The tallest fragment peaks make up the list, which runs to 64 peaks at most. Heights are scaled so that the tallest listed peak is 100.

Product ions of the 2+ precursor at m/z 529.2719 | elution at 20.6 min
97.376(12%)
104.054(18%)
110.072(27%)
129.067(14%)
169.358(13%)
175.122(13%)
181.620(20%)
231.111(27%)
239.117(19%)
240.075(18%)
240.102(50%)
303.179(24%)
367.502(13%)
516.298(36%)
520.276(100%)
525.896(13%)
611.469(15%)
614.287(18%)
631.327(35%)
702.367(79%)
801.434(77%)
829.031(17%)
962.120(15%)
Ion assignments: y_1 +R (175.12); y_4 +NLN (516.30); y_5 +D (631.33); y_6 +A (702.37); y_7 +V (801.43); b_2-H2O (239.12); b_2-NH3 (240.10); prec-H2O++ (520.28)
Candidate peptides:
- QQVADNLNR (almost certain, 99%)
Chemical formula: C42H72N16O16 | Monoisotopic mass: 1056.5312 Da | Backbone bonds with an ion: 5 of 8 | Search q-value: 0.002

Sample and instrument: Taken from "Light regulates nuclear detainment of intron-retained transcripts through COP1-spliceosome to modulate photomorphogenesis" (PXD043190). The sample comes from Arabidopsis thaliana. Experimental condition: genotype: DCS3 overexpression (HA tag); treatment: immunoprecipitation bait DCS3 (HA tag). Protein digestion was performed with trypsin. Run on Orbitrap Fusion, fragmented with HCD.